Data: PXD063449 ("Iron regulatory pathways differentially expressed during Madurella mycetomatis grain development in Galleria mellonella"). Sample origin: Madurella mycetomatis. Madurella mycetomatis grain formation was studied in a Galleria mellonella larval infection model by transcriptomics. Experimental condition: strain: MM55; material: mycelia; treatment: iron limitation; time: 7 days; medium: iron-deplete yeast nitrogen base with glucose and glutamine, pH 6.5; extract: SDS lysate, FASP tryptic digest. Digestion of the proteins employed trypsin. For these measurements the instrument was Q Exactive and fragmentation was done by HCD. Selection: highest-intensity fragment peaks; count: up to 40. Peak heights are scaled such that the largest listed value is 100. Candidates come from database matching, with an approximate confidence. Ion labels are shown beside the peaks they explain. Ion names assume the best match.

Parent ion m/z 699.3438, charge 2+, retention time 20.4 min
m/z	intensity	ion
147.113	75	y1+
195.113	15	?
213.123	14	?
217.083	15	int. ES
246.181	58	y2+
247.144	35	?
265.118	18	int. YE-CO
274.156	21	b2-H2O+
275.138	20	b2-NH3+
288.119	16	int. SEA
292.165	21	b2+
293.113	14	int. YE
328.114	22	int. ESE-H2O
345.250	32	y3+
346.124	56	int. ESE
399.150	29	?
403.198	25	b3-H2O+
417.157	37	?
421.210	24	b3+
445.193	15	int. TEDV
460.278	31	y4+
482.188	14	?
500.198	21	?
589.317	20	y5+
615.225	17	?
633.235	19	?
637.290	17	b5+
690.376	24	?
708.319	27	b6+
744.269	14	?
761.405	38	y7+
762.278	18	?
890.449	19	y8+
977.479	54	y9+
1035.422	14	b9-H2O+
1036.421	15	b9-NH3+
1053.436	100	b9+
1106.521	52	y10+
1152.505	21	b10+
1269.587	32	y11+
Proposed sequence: KYESEATEDVVK
Reliability: confident
Other contenders: none
Formula: C60H96N14O24
Bonds covered: 11 of 11
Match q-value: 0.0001
Observed mass: 1396.673 Da